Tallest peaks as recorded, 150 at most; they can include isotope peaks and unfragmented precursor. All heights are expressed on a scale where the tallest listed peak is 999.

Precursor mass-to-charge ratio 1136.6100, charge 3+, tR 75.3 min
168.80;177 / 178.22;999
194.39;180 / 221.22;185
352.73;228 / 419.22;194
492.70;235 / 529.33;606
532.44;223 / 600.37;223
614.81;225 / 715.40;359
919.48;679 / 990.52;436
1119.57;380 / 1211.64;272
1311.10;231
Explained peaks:
mz,ion
529.33,y5
600.37,y6
715.40,y7
919.48,y9
990.52,y10
1119.57,y11
1211.64,b13
Match: AGVGVVATQNVTNPALGPLTLDSLEAGFDAPTALK
Conf.: tentative, 60%
Alternatives: none in contention
Neutral mass: 3406.808 Da

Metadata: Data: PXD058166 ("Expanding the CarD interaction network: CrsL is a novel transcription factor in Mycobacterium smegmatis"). Sample species: Mycolicibacterium smegmatis. Experimental condition: material: cells; genotype: CarD-FLAG; treatment: anhydrotetracycline induction; dose: 1 ng/mL anhydrotetracycline; time: stationary phase (24 h); medium: Middlebrook 7H9 with 0.2% glycerol and 0.05% Tween 80; extract: anti-FLAG immunoprecipitation eluate. Digestion of the proteins employed trypsin. Run on Orbitrap Fusion Lumos, fragmented with HCD.